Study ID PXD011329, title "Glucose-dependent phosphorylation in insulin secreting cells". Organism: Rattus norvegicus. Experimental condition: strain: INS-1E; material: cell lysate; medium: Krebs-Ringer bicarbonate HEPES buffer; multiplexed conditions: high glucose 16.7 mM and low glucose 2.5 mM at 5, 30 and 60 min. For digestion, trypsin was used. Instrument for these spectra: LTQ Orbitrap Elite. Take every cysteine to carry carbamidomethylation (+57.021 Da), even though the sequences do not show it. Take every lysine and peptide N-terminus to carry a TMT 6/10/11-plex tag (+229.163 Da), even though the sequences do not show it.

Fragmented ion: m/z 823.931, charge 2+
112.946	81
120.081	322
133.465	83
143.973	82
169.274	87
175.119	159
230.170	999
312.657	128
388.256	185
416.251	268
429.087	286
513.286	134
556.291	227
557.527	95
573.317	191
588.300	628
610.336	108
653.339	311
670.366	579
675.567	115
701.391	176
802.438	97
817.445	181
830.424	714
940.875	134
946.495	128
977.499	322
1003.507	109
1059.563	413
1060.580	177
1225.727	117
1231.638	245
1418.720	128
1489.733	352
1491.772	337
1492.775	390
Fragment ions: Imm-F = 120.081; y1 = 175.119; intact tag = 230.170; a1 = 388.256; b1 = 416.251; y5-NH3 = 556.291; y5 = 573.317; b3 = 588.300; y6-NH3 = 653.339; y6 = 670.366; b4 = 701.391; a5 = 802.438; y7 = 817.445; b5 = 830.424; y8 = 946.495; b6 = 977.499; y9 = 1059.563
ID: WGDIEFPPPFGR
Confidence in the match: high, 99%
PTMs: only the fixed ones
Monoisotopic mass: 1645.8456 Da
Explained intensity: 65%
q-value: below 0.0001
Protein's organism: Rattus norvegicus
Precursor neutral mass: 1645.847 Da
Residues whose order the peaks leave open: G2-D3, P8-G11